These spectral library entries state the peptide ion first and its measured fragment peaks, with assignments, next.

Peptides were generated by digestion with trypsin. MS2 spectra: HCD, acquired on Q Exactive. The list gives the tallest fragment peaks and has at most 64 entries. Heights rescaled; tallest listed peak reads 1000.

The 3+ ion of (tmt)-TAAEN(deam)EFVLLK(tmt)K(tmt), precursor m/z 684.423
{101.072, 46},
{102.056, 71} (immonium E),
{110.073, 413},
{120.082, 271} (immonium F),
{136.077, 108},
{173.152, 50},
{175.158, 66},
{176.162, 109},
{188.162, 79},
{230.173, 1000} (tag ion),
{248.183, 150},
{287.195, 55},
{303.227, 74} (a1),
{331.221, 171} (b1),
{333.220, 73},
{361.214, 108},
{376.280, 428} (y1),
{402.259, 139} (b2),
{423.816, 104} (y3++),
{443.739, 49},
{444.241, 76},
{458.286, 68},
{463.312, 79},
{473.297, 189} (b3),
{473.333, 50},
{480.358, 119} (y4++),
{490.324, 171},
{508.262, 81},
{508.762, 112},
{547.296, 53},
{574.347, 48} (a4),
{591.373, 63},
{602.340, 178} (b4),
{603.427, 107} (y6++),
{605.354, 50},
{620.353, 52},
{660.380, 50},
{667.951, 292} (y7++),
{688.495, 48},
{706.400, 50},
{707.405, 99},
{717.370, 330} (b5),
{725.466, 114} (y8++),
{733.541, 120} (y2),
{749.410, 136},
{802.584, 50},
{825.504, 46} (y10++),
{826.004, 58} (y10++ isotope),
{838.494, 67} (b11++),
{846.411, 211} (b6),
{846.627, 108} (y3),
{877.460, 83},
{912.048, 49},
{938.561, 82},
{947.068, 220},
{947.569, 389},
{959.710, 126} (y4),
{993.482, 134} (b7),
{1092.548, 91} (b8),
{1176.761, 78},
{1178.766, 64},
{1205.849, 50} (y6),
{1212.661, 54},
{1734.981, 59}
Confidence: very strong

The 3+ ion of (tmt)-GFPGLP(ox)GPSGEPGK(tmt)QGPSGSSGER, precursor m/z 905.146
{100.572, 55},
{100.609, 89},
{100.646, 53},
{112.088, 59} (immonium R-NH3),
{120.082, 99} (immonium F),
{155.083, 212} (internal PG),
{158.094, 52} (y1-NH3),
{171.078, 91} (internal P(ox)G),
{173.151, 78},
{175.121, 387} (y1),
{176.161, 51},
{188.161, 49},
{230.172, 672} (tag ion),
{240.173, 48},
{242.116, 50} (internal GPS),
{259.199, 127} (a1),
{268.168, 78} (internal PGL),
{287.194, 612} (b1),
{337.153, 77},
{355.164, 49} (internal P(ox)GPS),
{361.186, 56} (y3),
{371.159, 72} (internal PSGE),
{394.175, 61},
{406.269, 735} (a2),
{434.264, 1000} (b2),
{448.219, 73} (y4),
{513.235, 94},
{531.317, 58} (b3),
{541.230, 209} (internal P(ox)GPSGE),
{560.345, 54} (a4),
{588.339, 676} (b4),
{592.274, 73} (y6),
{659.857, 50} (y11++),
{673.429, 709} (a5),
{701.424, 802} (b5),
{728.383, 73} (y13-NH3++),
{736.892, 837} (y13++),
{776.360, 148} (y8),
{808.392, 57},
{829.925, 80} (y15++),
{833.382, 298} (y9),
{871.495, 153} (b7),
{876.997, 66} (b14++),
{899.141, 130} (precursor-H2O+++),
{921.968, 143} (y17++),
{941.026, 63} (b15++),
{944.418, 64} (y10-NH3),
{950.478, 67} (y18++),
{961.441, 116} (y10),
{997.999, 60} (y19-H2O++),
{998.496, 124} (y19-NH3++),
{1007.004, 734} (y19++),
{1063.543, 59} (y20++),
{1140.584, 253} (y22++),
{1241.646, 161} (b11),
{1278.650, 176},
{1315.650, 77},
{1317.660, 57},
{1318.662, 59},
{1455.753, 64} (y13-NH3),
{1472.778, 244} (y13),
{1855.877, 49},
{1857.888, 48},
{2012.999, 59} (y19)
Confidence: strong

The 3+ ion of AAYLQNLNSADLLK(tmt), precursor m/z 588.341
{101.072, 49} (immonium Q),
{115.088, 99} (a2),
{119.051, 23},
{120.082, 113},
{136.077, 771} (immonium Y),
{143.083, 71} (b2),
{159.078, 44} (internal SA),
{183.115, 37},
{183.151, 19},
{198.089, 21},
{199.183, 29},
{200.142, 56} (internal NL-CO),
{201.126, 94} (internal DL-CO),
{202.084, 34} (internal NS),
{207.115, 37} (internal AY-CO),
{211.110, 20},
{211.146, 20},
{225.101, 27},
{226.085, 30},
{228.137, 72} (internal NL),
{229.121, 32} (internal DL),
{230.173, 251} (tag ion),
{235.110, 36} (internal AY),
{242.152, 75} (internal LQ),
{243.111, 55} (internal QN),
{248.183, 35},
{249.162, 96} (internal YL-CO),
{256.095, 19} (internal SAD-H2O),
{261.126, 48},
{274.106, 45} (internal SAD),
{277.157, 42} (internal YL),
{294.148, 25},
{306.148, 234} (b3),
{331.257, 29},
{339.170, 50},
{356.196, 87} (internal LQN),
{359.253, 26} (y1-NH3),
{375.277, 42},
{376.280, 1000} (y1),
{388.150, 19} (internal NSAD),
{391.237, 31} (a4),
{405.218, 41} (internal YLQ),
{419.233, 45} (b4),
{463.314, 31},
{469.282, 24} (internal LQNL),
{472.302, 26},
{488.362, 33},
{489.365, 758} (y2),
{505.324, 24},
{519.262, 20} (internal YLQN),
{547.294, 21} (b5),
{571.372, 29},
{602.450, 209} (y3),
{616.317, 20},
{632.345, 21},
{644.310, 36} (b6-NH3),
{661.337, 26} (b6),
{664.321, 26},
{700.434, 36},
{715.461, 32},
{717.478, 189} (y4),
{788.516, 39} (y5),
{875.546, 40} (y6),
{989.588, 20} (y7)
Confidence: very strong

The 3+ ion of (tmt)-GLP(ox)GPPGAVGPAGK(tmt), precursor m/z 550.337
{102.056, 49},
{110.073, 197},
{116.072, 31},
{117.104, 53},
{120.082, 50},
{136.077, 94},
{141.104, 159} (internal PA-CO),
{155.083, 195} (internal GP),
{169.099, 133} (internal PA),
{171.078, 92} (internal P(ox)G),
{175.121, 69},
{226.121, 81} (internal PGA),
{228.136, 32} (internal GAV),
{230.172, 450} (tag ion),
{244.132, 223},
{252.137, 103} (internal GPP),
{259.199, 31} (a1),
{268.132, 47} (internal P(ox)GP),
{287.194, 181} (b1),
{301.200, 157} (y4++),
{301.680, 39},
{311.174, 38},
{323.174, 36} (internal PPGA),
{334.206, 163},
{339.169, 57},
{372.284, 204} (a2),
{376.279, 250} (y1),
{382.732, 53},
{400.280, 496} (b2),
{411.243, 54},
{414.201, 80},
{422.207, 104} (internal P(ox)GPPG),
{433.301, 485} (y2),
{471.354, 37},
{475.348, 49},
{490.324, 71},
{493.246, 56} (internal P(ox)GPPGA),
{499.349, 139},
{504.339, 471} (y3),
{508.282, 42},
{513.328, 38} (b3),
{516.793, 33},
{542.355, 42} (a4),
{556.371, 143},
{569.346, 31},
{570.350, 1000} (b4),
{575.376, 34},
{601.393, 294} (y4),
{657.419, 121},
{658.415, 377} (y5),
{667.404, 53} (b5),
{685.414, 195},
{698.407, 34},
{715.430, 32},
{732.449, 33},
{757.483, 35} (y6),
{793.479, 31} (a7),
{821.480, 154} (b7),
{837.474, 42},
{855.486, 72},
{864.522, 114} (a8),
{892.518, 202} (b8),
{895.518, 60},
{1048.604, 34} (b10)
Confidence: strong